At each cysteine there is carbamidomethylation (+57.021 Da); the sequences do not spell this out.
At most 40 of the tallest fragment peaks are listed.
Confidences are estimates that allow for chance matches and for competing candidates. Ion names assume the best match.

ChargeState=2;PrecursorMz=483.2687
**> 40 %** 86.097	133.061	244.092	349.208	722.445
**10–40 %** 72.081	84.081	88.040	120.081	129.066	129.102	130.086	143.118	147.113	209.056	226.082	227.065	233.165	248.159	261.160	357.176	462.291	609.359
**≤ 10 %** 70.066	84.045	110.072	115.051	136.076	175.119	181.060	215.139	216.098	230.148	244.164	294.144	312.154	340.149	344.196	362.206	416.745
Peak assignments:
y1: 147.113
y2: 248.159
y3: 349.208
y4: 462.291
y5: 609.359
y6: 722.445
b2: 244.092
b3: 357.176
y1-18: 129.102
y1-17: 130.086
y2-18: 230.148
y7-18^2: 416.745
b2-18: 226.082
b2-17: 227.065
b3-17: 340.149
a1: 88.040
a2: 216.098
int IT: 215.139
int LF-28: 233.165
int LF: 261.160
int FIT-18: 344.196
int FIT: 362.206
Q-17 immonium: 84.045
K-17 immonium: 84.081
L/I immonium: 86.097
F immonium: 120.081
Best match: DQLFITTK
ID confidence: very high, 99%
Modifications: none
Intensity explained: 73%
Cleavages seen: 6 of 7
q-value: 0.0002
Source protein: D-xylose reductase [NAD(P)H] (ASPBRDRAFT_174976, A0A1L9UR43)
Location: 66-73
Protein's organism: Aspergillus brasiliensis
Neutral mass: 964.523 Da
Residues the ladder does not order: D1-Q2

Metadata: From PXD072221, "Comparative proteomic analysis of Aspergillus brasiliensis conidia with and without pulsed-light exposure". Species: Aspergillus brasiliensis CBS 101740. Conditions of this sample: strain: CBS 101740; material: conidia; treatment: pulsed light; dose: 1.24 J/cm2. Proteins were cut into peptides with trypsin. Instrument: Q Exactive HF.